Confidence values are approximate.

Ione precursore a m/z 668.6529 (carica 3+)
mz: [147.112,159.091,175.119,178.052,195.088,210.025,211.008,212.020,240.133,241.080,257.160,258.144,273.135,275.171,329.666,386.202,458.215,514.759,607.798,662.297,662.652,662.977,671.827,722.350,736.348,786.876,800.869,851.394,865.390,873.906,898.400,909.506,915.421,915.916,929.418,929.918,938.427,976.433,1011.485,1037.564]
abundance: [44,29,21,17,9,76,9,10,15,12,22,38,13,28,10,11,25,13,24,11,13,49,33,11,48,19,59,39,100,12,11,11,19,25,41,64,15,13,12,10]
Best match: SRREEQELWQEEEQK
Confidence: high, 99%
Theoretical neutral mass: 2002.9344 Da
Precursor mass error: +1.2 ppm
Intensity explained: 69%
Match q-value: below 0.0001
Protein match: Trichohyalin (TCHH, Q07283)
Taxon: Homo sapiens
Precursor neutral mass: 2002.937 Da
Annotation: y1 = 147.112 | y2 = 275.171 | y5 = 662.297 | y7 = 976.433 | b5++ = 329.666 | b7 = 915.421 | b7++ = 458.215 | b8++ = 514.759 | b9++ = 607.798 | b10++ = 671.827 | b11++ = 736.348 | b12++ = 800.869 | b13++ = 865.390 | b14++ = 929.418 | y2-H2O = 257.160 | y2-NH3 = 258.144 | y3-H2O = 386.202 | b7-NH3 = 898.400 | b8-NH3 = 1011.485 | precursor-H2O+++ = 662.652 | precursor-NH3+++ = 662.977 | imm. W = 159.091 | b14++ 13C = 929.918

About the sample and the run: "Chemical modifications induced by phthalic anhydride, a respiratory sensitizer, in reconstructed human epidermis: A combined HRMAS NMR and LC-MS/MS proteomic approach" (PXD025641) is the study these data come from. Sample species: Homo sapiens. Experimental condition: material: reconstructed human epidermis. The proteins underwent trypsin digestion. MS instrument: Q Exactive HF.